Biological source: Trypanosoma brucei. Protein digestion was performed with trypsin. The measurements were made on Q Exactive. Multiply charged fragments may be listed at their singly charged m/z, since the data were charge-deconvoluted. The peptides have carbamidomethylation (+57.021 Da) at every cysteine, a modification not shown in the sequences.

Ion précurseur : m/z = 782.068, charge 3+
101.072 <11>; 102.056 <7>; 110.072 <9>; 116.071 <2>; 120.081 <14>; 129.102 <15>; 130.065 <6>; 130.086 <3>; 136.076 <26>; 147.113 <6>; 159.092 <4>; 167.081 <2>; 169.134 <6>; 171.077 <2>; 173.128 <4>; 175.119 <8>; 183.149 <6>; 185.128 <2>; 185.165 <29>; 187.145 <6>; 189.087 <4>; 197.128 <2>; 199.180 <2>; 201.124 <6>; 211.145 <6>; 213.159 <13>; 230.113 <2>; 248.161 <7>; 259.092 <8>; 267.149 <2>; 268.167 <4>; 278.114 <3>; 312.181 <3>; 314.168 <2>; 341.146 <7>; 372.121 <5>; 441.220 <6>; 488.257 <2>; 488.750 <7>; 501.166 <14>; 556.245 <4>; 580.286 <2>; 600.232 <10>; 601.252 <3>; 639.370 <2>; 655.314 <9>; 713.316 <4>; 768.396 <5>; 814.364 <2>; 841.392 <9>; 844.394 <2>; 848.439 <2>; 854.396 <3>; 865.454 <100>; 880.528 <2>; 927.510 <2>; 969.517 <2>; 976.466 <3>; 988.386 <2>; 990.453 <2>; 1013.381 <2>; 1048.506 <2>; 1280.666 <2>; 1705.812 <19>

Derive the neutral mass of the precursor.
The m/z less the proton mass (1.00728), all multiplied by 3, is 2343.182 Da.

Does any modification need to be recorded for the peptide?
Yes, modified as follows: cyclisation to pyroglutamate on the N-terminus.

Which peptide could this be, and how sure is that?
[-17.0265]-QMEEVLTKPVAAAQPLVDEHR
How sure: 99%

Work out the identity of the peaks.
y7 (865.454) | internal VL-CO (185.165) | b4 (501.166) | internal VL (213.159) | imm Q (101.072) | b5 (600.232) | y5 (655.314) | imm H (110.072) | internal EE (259.092) | y1 (175.119) | y8-NH3^2+ (488.750) | imm E (102.056) | internal PL-CO (183.149) | internal PV-CO (169.134) | y3 (441.220) | internal PL (211.145) | b3 (372.121) | y6 (768.396) | b6 (713.316) | internal PVA (268.167) | y4 (556.245) | y2 (312.181) | b7 (814.364) | y8-H2O^2+ (488.257) | internal PV (197.128) | b12 (1280.666)

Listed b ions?
b3, b4, b5, b6, b7 and b12.

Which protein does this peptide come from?
N-acetyltransferase, putative (Tb07.22O10.340, Q57XN8), residues 52 to 72.

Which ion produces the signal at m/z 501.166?
The peak at m/z 501.166 is assigned to b4, which represents the first 4 residues (QMEE), charge 1+.